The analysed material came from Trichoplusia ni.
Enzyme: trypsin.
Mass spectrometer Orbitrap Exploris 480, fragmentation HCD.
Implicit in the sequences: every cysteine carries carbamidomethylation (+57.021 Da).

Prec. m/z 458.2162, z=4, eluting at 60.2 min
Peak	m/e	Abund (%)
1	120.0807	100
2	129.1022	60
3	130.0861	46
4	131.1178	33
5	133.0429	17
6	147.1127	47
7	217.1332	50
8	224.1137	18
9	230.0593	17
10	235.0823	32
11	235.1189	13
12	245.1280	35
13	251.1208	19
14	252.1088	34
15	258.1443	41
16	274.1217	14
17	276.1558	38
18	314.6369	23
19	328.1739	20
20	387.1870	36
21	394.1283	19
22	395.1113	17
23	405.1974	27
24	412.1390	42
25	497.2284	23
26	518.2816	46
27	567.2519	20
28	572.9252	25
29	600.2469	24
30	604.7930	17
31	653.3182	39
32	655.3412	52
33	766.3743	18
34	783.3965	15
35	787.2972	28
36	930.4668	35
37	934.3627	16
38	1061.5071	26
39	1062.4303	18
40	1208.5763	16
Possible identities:
#1 LCNHPFMFQHIEEK (confidence 99%)
Modified residues: only the fixed ones
Calculated mass: 1828.8389 Da
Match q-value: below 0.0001
From protein: ATP-dependent helicase brm (LOC113492515, A0A7E5VBY5)
Observed mass: 1828.836 Da
Stretches of unproven order: N3-H4
Annotated peaks: imm(F) = 120.0807 | y1-18 = 129.1022 | y5 = 655.3412 | int(PF-28) = 217.1332 | y1 = 147.1127 | y4 = 518.2816 | y1-17 = 130.0861 | int(CNH) = 412.1390 | y2-18 = 258.1443 | y10(2+) = 653.3182 | y2 = 276.1558 | y3-18 = 387.1870 | y7 = 930.4668 | int(PF) = 245.1280 | int(NH) = 252.1088 | y3 = 405.1974 | y8 = 1061.5071 | y13(3+) = 572.9252 | y5(2+) = 328.1739 | y6-17 = 766.3743 | int(NH-28) = 224.1137 | y9(2+) = 604.7930 | imm(C(cam)) = 133.0429 | y9 = 1208.5763 | y6 = 783.3965 | b2 = 274.1217 | int(HP) = 235.1189